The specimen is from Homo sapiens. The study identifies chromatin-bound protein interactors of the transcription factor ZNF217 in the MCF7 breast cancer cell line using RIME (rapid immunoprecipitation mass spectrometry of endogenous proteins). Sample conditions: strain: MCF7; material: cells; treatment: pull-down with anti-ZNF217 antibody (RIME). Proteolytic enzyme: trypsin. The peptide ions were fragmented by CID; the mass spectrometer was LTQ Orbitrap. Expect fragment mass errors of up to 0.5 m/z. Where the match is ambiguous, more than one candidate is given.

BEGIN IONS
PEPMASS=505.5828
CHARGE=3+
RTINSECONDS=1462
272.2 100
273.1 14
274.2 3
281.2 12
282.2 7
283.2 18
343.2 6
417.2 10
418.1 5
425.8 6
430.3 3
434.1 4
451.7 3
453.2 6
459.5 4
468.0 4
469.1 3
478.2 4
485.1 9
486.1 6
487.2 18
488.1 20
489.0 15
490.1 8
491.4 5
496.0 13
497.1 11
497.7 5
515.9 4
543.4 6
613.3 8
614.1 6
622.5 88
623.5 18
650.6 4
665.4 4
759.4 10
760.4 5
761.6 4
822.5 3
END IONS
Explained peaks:
272.2,y2
515.9,y10++
650.6,y13++
485.1,b6
622.5,b14++
613.3,b14-H2O++
Call: ASGPGDPAPAGHLDPR
ID confidence: 60%
Close rivals: none
Measured neutral mass: 1513.727 Da